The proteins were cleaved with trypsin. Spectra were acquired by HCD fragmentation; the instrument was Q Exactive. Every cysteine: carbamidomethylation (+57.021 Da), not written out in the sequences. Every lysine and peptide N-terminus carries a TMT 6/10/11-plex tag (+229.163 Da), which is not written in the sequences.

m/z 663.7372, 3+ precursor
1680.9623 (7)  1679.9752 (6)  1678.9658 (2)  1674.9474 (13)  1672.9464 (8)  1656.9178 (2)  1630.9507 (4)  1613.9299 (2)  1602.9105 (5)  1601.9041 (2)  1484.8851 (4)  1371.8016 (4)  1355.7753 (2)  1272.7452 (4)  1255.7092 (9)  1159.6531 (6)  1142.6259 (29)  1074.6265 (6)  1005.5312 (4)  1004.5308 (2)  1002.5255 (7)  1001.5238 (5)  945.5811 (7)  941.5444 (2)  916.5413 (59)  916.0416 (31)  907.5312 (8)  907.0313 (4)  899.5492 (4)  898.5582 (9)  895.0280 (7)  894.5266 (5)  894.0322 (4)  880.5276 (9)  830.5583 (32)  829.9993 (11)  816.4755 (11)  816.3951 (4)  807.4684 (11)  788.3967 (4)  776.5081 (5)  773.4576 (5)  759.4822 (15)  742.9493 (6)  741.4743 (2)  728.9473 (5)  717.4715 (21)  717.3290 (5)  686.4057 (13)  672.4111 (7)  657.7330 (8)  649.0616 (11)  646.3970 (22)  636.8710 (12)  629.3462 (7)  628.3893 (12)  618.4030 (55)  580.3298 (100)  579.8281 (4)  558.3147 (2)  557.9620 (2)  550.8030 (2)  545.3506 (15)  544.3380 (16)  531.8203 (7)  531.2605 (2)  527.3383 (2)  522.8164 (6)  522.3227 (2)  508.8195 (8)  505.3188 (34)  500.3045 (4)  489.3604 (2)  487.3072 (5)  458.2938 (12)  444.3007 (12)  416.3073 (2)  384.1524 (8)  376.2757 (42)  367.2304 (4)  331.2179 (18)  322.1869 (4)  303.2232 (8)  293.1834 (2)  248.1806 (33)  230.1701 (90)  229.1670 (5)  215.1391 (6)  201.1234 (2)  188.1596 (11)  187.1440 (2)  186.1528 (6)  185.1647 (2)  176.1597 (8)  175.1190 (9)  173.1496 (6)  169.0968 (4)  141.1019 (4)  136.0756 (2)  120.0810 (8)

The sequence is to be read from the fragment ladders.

Precursor record: m/z 663.7372 | charge 3+ | neutral mass 1988.190 Da.

In the y series, reading runs from the C-terminus and begins at water plus a proton (19.018):
y1 376.2757: +357.2579 = K(+229.16)
y2 505.3188: +129.0431 = E
y3 618.4030: +113.0842 = L/I
y4 717.4715: +99.0685 = V
y5 830.5583: +113.0868 = L/I
y6 945.5811: +115.0228 = D
y7 1074.6265: +129.0454 = E
Gap from the last y ion to MH+: 914.57 = a stretch that the mass alone does not identify

b series (read from the N-terminus; start 1.007, a proton):
b1 331.2179: +330.2106 = T with the terminal +229.16
b2 444.3007: +113.0828 = L/I
b3 545.3506: +101.0499 = T
b4 646.3970: +101.0464 = T
b5 759.4822: +113.0852 = L/I
b(n) 1159.6531: +400.1709 = a stretch that the mass alone does not identify
b(n) 1272.7452: +113.0921 = L/I
b(n) 1371.8016: +99.0564 = V
b(n) 1484.8851: +113.0835 = L/I
b(n) 1613.9299: +129.0448 = E
Last b ion to MH+ minus water: 357.26 = K(+229.16)

Across the two ladders, b 759.4822 to the complement of y 1074.6265: 156.10 = R

TLTTLREDLVLEK is the matched peptide, and its calculated mass is 1988.192 Da. The ladders do not distinguish L from I.

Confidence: firm
Interpreted peaks: 580.3298 is b8++, 230.1701 is cleaved tag, 618.4030 is y3+, 376.2757 is y1+, 505.3188 is y2+, 830.5583 is y5+, 1142.6259 is b8-NH3+, 646.3970 is b4+, 717.4715 is y4+, 331.2179 is b1+, 545.3506 is b3+, 759.4822 is b5+, 686.4057 is b10++, 628.3893 is b4-H2O+, 636.8710 is b9++, 444.3007 is b2+, 458.2938 is b6++, 829.9993 is y12++, 807.4684 is b12++, 898.5582 is b6-NH3+, 1255.7092 is b9-NH3+, 303.2232 is a1+, 657.7330 is parent-H2O+++, 672.4111 is y9++, 945.5811 is y6+, 1159.6531 is b8+, 742.9493 is b11++, 522.8164 is b7++, 1074.6265 is y7+, 215.1391 is internal LT, 773.4576 is y11++, 487.3072 is y2-H2O+, 1371.8016 is b10+, 1272.7452 is b9+, 1484.8851 is b11+, 1613.9299 is b12+, 741.4743 is b5-H2O+, 527.3383 is b3-H2O+, 187.1440 is internal LT-CO, 416.3073 is a2+